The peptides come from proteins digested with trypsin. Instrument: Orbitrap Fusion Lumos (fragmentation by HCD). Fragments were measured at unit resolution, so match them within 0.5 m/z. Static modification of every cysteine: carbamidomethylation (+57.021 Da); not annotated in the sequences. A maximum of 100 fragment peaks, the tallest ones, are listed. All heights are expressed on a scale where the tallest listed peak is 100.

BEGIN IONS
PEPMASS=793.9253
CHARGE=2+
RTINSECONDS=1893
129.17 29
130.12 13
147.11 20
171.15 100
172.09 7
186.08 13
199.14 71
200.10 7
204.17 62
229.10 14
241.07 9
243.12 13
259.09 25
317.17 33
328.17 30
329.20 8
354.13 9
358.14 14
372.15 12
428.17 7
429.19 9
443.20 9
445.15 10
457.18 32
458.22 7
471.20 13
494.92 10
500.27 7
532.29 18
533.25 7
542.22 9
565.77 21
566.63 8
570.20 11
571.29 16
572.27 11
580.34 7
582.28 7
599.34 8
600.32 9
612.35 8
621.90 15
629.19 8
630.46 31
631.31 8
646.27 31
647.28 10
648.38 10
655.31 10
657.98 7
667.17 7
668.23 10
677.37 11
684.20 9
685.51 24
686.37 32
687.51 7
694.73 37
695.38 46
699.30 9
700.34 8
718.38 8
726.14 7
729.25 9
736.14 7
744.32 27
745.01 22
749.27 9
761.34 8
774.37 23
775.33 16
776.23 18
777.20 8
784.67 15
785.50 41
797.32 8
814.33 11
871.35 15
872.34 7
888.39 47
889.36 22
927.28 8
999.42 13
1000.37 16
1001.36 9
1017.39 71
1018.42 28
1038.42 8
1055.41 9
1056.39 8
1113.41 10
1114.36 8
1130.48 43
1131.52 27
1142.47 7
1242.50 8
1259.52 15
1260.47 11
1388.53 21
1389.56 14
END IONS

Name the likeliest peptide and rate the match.
VVEELENKNSQLGK (99%)

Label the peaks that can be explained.
147.11 y1, 171.15 a2, 186.08 y2-H2O, 199.14 b2, 204.17 y2, 317.17 y3, 328.17 b3, 428.17 y4-NH3, 429.19 a4, 445.15 y4, 457.18 b4, 458.22 b4 13C, 500.27 y9-H2O^2, 532.29 y5, 533.25 y5 13C, 542.22 a5, 565.77 y10^2, 570.20 b5, 630.46 y11^2, 646.27 y6, 647.28 y6 13C, 694.73 y12^2, 699.30 b6, 744.32 y13^2, 774.37 y7, 888.39 y8, 889.36 y8 13C, 999.42 y9-H2O, 1017.39 y9, 1018.42 y9 13C, 1038.42 b9-NH3, 1055.41 b9, 1130.48 y10, 1131.52 y10 13C, 1142.47 b10, 1259.52 y11, 1260.47 y11 13C, 1388.53 y12, 1389.56 y12 13C

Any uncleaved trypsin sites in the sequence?
1 altogether: after K8.

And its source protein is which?
Myosin heavy chain (A0A913XA98), residues 1276 to 1289 (other genes whose proteins hold it: 1).